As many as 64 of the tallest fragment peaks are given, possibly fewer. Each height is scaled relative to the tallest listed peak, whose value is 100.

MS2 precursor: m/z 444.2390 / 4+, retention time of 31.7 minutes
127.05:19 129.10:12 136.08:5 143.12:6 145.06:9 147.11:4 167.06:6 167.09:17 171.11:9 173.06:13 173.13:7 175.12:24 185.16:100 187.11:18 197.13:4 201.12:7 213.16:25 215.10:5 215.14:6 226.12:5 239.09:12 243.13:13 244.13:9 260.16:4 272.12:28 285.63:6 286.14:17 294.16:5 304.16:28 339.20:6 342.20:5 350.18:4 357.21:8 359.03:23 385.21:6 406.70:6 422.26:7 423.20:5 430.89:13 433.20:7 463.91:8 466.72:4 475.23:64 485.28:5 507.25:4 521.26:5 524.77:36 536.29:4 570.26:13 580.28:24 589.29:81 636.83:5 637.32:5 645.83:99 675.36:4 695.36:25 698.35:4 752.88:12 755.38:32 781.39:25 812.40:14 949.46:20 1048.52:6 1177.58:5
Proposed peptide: VLGDVIEVHGK[+57.0215]HEER (0.75)
Observed mass: 1772.927 Da
Interpreted peaks:
143.12  internal-LG-CO
145.06  internal-GD-CO
171.11  internal-LG
173.06  internal-GD
175.12  y1
185.16  a2
187.11  internal-DV-CO
213.16  b2
215.10  internal-DV
215.14  internal-IE-CO
243.13  internal-IE
272.12  internal-GDV
285.63  y4 2+
286.14  internal-LGD
294.16  internal-VHG
304.16  y2
342.20  internal-VIE
350.18  y8 3+
357.21  a4
385.21  b4
406.70  y6 2+
423.20  internal-EVHG
430.89  y10 3+
433.20  y3
463.91  y11 3+
466.72  y7-NH3 2+
475.23  y7 2+
521.26  y13 3+
524.77  y8 2+
570.26  y4
580.28  y9-H2O 2+
589.29  y9 2+
636.83  y10-H2O 2+
637.32  y10-NH3 2+
645.83  y10 2+
695.36  y11 2+
752.88  y12 2+
755.38  y5
781.39  y13 2+
812.40  y6
949.46  y7
1048.52  y8
1177.58  y9

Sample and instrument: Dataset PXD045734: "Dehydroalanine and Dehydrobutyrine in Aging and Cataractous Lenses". Origin (species): Homo sapiens. Sample details: material: lens fiber cells; extract: urea-insoluble fraction; lens region: outer nucleus. The digesting enzyme was trypsin. The instrument in this experiment was Q Exactive; ions were fragmented by HCD.